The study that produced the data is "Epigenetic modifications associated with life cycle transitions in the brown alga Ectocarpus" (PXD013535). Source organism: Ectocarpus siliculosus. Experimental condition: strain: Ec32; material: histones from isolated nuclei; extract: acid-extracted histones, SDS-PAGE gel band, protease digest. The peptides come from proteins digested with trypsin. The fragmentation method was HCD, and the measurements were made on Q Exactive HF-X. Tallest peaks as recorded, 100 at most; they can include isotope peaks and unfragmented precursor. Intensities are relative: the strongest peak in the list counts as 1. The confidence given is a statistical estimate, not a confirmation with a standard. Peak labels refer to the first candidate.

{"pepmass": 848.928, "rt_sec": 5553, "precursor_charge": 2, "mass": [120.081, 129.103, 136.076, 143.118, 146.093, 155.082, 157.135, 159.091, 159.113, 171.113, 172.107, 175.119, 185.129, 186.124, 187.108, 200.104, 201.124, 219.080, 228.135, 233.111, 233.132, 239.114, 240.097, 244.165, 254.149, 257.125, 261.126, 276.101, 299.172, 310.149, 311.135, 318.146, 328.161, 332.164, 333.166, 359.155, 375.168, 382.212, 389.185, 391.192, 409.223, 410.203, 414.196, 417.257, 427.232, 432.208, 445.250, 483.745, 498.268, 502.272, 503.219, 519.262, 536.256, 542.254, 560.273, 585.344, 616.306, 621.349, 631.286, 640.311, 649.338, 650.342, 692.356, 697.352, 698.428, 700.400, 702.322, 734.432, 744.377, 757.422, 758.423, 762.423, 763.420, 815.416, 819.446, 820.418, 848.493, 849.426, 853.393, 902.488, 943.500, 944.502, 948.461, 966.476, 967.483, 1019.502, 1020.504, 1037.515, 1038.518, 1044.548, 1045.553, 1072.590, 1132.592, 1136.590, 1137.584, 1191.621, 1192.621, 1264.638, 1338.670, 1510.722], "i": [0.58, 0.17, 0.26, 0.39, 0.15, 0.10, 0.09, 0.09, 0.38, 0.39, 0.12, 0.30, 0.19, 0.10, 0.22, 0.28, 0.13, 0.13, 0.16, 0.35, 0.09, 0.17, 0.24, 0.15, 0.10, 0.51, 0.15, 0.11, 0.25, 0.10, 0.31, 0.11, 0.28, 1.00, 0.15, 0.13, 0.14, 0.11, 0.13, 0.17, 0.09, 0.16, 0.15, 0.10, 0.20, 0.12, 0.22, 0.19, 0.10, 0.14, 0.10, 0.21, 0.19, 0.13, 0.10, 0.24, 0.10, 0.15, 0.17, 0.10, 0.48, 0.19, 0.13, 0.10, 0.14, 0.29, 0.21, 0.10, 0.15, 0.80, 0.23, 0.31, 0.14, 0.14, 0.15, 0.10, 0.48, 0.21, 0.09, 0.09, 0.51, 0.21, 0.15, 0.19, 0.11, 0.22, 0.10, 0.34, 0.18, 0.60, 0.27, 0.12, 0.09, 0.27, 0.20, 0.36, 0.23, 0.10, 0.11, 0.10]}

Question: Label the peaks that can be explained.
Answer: 175.119: y1, 391.192: y3, 700.400: y6, 757.422: y7, 943.500: y8, 1044.548: y9, 1191.621: y10, 1510.722: y13, 187.108: b2, 359.155: b4, 159.113: a2, 254.149: GPV internal, 120.081: imm(F), 159.091: imm(W), 758.423: y7 isotope, 944.502: y8 isotope, 1045.553: y9 isotope, 1192.621: y10 isotope

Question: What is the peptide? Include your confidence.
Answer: SVGDFFTWGPVITDR
Confidence: highly likely

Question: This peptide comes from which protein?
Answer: Carboxylesterase type B domain-containing protein (Esi_0126_0052, D8LDU4), residues 230 to 244.